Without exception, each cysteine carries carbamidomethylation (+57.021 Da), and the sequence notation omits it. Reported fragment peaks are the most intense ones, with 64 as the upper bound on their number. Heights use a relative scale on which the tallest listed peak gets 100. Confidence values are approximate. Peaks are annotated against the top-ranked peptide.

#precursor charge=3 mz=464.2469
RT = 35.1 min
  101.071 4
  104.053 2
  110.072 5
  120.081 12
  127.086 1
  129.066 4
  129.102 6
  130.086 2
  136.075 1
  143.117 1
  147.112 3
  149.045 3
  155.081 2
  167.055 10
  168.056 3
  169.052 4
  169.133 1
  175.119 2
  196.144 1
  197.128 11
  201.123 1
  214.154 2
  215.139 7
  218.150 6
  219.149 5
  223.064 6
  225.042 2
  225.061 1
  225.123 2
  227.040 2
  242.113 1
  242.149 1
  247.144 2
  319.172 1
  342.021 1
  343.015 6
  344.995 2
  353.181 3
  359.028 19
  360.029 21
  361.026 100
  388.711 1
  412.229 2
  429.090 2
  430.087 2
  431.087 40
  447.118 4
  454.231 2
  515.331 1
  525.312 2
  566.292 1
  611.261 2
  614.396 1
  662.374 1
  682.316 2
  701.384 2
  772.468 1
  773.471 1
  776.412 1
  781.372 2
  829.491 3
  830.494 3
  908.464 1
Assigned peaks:
215.139	a2
129.102	y1-H2O
110.072	Imm-H
101.071	Imm-Q
147.112	y1
353.181	b3-H2O
454.231	y8 2+
130.086	y1-NH3
225.123	b2-H2O
412.229	y4
104.053	Imm-M
525.312	y5
566.292	y10-NH3 2+
662.374	y6
776.412	y7
388.711	y7 2+
Best hit: EIQIMNHLAGHK
Confidence: 0.90
PTMs: none
Chemical formula: C60H99N19O17S
Theoretical neutral mass: 1389.7187 Da
Error: +0.1 ppm
Share of listed intensity explained: 12%
Backbone bonds with an ion: 6 of 11
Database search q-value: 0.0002
Species: Chlamydomonas reinhardtii
Neutral mass: 1389.719 Da
Residues whose order the peaks leave open: E1-I4, A9-H11

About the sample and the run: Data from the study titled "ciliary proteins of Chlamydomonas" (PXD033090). The biological material was derived from Chlamydomonas reinhardtii. The sample: strain: 21gr (CC-1690, mt+); genotype: wild type; material: cilia. The proteins underwent trypsin digestion. How were the spectra acquired? On Q Exactive HF, using HCD.